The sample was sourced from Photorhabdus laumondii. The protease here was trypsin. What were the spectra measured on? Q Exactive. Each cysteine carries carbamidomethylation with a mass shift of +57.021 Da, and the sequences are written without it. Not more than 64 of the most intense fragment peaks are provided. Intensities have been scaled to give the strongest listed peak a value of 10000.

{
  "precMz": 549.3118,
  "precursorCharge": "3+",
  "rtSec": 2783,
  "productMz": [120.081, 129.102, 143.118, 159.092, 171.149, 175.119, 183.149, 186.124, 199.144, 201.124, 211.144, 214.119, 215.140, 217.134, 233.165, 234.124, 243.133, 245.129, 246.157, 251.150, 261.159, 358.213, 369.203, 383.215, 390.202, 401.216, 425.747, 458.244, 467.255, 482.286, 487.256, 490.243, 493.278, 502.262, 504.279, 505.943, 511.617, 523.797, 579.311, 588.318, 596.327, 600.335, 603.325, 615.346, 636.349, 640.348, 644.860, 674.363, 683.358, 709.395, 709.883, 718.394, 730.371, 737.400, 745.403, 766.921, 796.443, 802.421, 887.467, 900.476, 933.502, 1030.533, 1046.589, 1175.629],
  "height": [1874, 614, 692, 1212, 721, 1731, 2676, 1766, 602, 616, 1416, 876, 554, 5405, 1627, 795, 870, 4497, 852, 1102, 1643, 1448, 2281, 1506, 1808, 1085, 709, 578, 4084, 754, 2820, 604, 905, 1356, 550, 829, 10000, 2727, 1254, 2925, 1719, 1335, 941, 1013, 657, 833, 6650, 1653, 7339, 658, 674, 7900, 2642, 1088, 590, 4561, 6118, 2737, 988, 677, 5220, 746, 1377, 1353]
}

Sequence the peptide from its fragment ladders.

Since the precursor at m/z 549.3118 has charge 3+, its neutral mass is 1644.914 Da.

The y ions, taken from the C-terminus, build up from water plus a proton (19.018):
y1 175.119: +156.101 = R
y2 246.157: +71.038 = A
y3 383.215: +137.058 = H
y4 482.286: +99.071 = V
y5 596.327: +114.041 = N
y6 683.358: +87.031 = S
y7 796.443: +113.085 = L/I
y8 933.502: +137.059 = H
y9 1046.589: +113.087 = L/I
y10 1175.629: +129.040 = E
From the final y ion to the whole peptide (MH+): 470.29 = a gap of unknown composition

The b ladder begins at 1.007 (a proton) and is read from the N-terminus:
b2 211.144: +210.137 = a gap that fits L/I + P (order open)
b3 358.213: +147.069 = F
b5 600.335: +242.122 = a gap that fits E + L/I, or K + N (order open)

b 358.213 plus y 1175.629 differs from the neutral mass plus two protons by 113.09 = L/I

These steps get as far as <210.137>FLELHLSNVHAR, leaving the gaps open. L = Leu or Ile.

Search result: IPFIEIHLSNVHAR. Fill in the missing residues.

- IP: calculated 210.137, observed 210.137
Whole peptide: calculated 1644.910 Da, measured 1644.914.

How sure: 99%
Identified fragments:
- 175.12: y1
- 246.16: y2
- 383.22: y3
- 482.29: y4
- 596.33: y5
- 683.36: y6
- 796.44: y7
- 933.50: y8
- 467.26: y8 2+
- 1046.59: y9
- 523.80: y9 2+
- 1175.63: y10
- 588.32: y10 2+
- 644.86: y11 2+
- 718.39: y12 2+
- 766.92: y13 2+
- 511.62: y13 3+
- 211.14: b2
- 358.21: b3
- 600.34: b5
- 425.75: b7 2+
- 636.35: y11-NH3 2+
- 709.40: y12-H2O 2+
- 709.88: y12-NH3 2+
- 183.15: a2
- 186.12: internal NV-CO
- 201.12: internal LS
- 214.12: internal NV
- 215.14: internal IE-CO
- 217.13: internal PF-CO
- 233.17: internal FI-CO
- 243.13: internal IE
- 245.13: internal PF
- 251.15: internal IH
- 261.16: internal FI
- 390.20: internal FIE
- 487.26: internal PFIE
- 493.28: internal IEIH
- 737.40: internal PFIEIH
- 120.08: Imm-F
Likely also present: RFDALAAGIDITPER/3 at m/z 548.96, with y3 401.22, b4 490.24, y4 502.26, b5 603.33, y5 615.35, b6 674.36, y6 730.37, b7 745.40, b8 802.42, y8 900.48, b10 1030.53